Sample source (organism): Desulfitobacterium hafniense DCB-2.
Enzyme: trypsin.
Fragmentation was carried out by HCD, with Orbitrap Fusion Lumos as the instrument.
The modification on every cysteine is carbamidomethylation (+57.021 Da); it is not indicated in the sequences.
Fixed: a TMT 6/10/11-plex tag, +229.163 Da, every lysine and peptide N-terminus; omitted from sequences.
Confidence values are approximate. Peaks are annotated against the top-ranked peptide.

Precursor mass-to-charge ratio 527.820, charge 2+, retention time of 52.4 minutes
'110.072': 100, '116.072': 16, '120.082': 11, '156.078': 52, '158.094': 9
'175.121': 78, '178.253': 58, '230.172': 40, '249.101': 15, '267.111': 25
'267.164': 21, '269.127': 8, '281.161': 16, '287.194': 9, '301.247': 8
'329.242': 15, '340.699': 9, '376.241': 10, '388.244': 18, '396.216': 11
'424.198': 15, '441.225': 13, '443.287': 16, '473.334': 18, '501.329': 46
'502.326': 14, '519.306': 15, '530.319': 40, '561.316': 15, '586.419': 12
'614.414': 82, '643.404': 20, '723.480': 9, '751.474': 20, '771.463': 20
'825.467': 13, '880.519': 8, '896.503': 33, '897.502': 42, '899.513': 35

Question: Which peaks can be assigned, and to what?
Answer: y1 +R 175.12, y3 +HE 441.23, b1 +G 287.19, b2 +T 388.24, b3 +L 501.33, b4 +L 614.41, b5 +H 751.47, b5++ 376.24, b6 +E 880.52, y1-NH3 158.09, y3-NH3 424.20, a3 473.33, a4 586.42, a5 723.48, prec-NH3++ 519.31, internal HE-H2O 249.10, internal HE 267.11, imm. H 110.07, cleaved tag 230.17

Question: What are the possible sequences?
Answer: GTLLHER
Est. probability: 98%

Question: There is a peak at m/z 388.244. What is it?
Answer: The annotation at m/z 388.244 is b2, which stands for the first 2 residues (GT), charge 1+.

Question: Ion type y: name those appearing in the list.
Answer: y1 and y3.